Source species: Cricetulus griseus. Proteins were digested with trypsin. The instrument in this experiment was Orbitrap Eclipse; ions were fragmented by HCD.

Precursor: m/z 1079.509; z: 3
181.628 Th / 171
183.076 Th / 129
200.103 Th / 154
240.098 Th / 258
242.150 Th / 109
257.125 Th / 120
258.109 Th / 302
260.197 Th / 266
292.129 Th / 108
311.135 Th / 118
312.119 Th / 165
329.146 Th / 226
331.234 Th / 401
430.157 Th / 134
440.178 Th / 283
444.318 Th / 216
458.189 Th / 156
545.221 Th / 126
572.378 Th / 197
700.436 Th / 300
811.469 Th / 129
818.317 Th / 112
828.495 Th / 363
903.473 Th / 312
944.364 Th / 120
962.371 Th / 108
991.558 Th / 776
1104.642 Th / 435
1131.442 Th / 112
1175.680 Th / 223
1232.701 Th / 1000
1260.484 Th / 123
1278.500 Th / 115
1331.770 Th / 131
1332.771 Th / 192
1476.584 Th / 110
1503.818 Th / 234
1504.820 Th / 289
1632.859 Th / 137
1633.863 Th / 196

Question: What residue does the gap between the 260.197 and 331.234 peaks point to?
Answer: The gap equals 71.037 and corresponds to alanine (A), which has a residue mass of 71.037.

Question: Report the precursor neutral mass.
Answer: 3235.505 Da. Working: subtract the proton mass 1.00728 from the m/z, then multiply by 3.

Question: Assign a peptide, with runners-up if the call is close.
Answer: EAEQSTGDGSWEQAQEGDVGALYQQQLALK
Posterior probability: 0.98

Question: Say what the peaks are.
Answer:
- y11, 1232.70
- y8, 991.56
- y9, 1104.64
- y3, 331.23
- y7, 828.50
- int EQ, 258.11
- y6, 700.44
- y14 isotope, 1504.82
- b4-H2O, 440.18
- y2, 260.20
- int EQ-H2O, 240.10
- y14, 1503.82
- int AEQ, 329.15
- y10, 1175.68
- y4, 444.32
- y5, 572.38
- y15 isotope, 1633.86
- y12 isotope, 1332.77
- b3-H2O, 312.12
- b4, 458.19
- int QA, 200.10
- y15, 1632.86
- int QEGD, 430.16
- y12, 1331.77
- b2-H2O, 183.08
- y7-NH3, 811.47
- b5, 545.22
- b10-H2O, 944.36
- int QQ, 257.13
- int AEQ-H2O, 311.14
- b8, 818.32
- b14, 1476.58
- int QL, 242.15
- int YQ, 292.13
- b10, 962.37

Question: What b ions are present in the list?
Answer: b4, b5, b8, b10 and b14.